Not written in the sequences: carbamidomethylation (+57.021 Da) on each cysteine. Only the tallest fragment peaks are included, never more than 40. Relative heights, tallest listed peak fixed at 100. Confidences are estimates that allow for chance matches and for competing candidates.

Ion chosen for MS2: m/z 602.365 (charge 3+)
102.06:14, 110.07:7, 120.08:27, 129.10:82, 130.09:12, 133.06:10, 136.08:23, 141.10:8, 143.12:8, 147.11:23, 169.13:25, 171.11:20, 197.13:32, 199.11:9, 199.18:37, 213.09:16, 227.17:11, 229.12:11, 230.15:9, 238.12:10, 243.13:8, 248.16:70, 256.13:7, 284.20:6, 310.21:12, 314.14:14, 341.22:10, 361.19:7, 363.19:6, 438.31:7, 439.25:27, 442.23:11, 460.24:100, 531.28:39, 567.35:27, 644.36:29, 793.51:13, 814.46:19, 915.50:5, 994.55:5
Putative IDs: {"IIKPVLEPTGLLAPDTK": "99%"}
Molecular formula: C84H145N19O24 | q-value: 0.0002 | Source protein: S-adenosylmethionine synthase (metK, S6A5A6) | Position in protein: 261-277 | Neutral mass: 1804.073 Da | Order not shown by the fragments: K3-E7, G10-L11
Ions assigned: y1 147.11; y2 248.16; y3 363.19; y4 460.24; y5 531.28; y6 644.36; y8 814.46; y9 915.50; b2 227.17; b7 793.51; y1-H2O 129.10; y1-NH3 130.09; y2-H2O 230.15; y4-H2O 442.23; y10-H2O 994.55; b3-H2O^2+ 169.13; a2 199.18; int GL-CO 143.12; int GL 171.11; int PV 197.13; int PT 199.11; int PD 213.09; int PTG-H2O 238.12; int LE 243.13; int PTG 256.13; int GLL 284.20; int PVL 310.21; int PDT 314.14; int IKPV 438.31; int PVLE 439.25; imm(E) 102.06

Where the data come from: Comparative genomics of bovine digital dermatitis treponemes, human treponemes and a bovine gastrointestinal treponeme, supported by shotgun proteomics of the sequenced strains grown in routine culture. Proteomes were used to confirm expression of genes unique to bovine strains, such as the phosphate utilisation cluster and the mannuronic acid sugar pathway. The sample: organism: Treponema pedis; material: cell pellet. enzyme=trypsin. For these measurements the instrument was Q Exactive.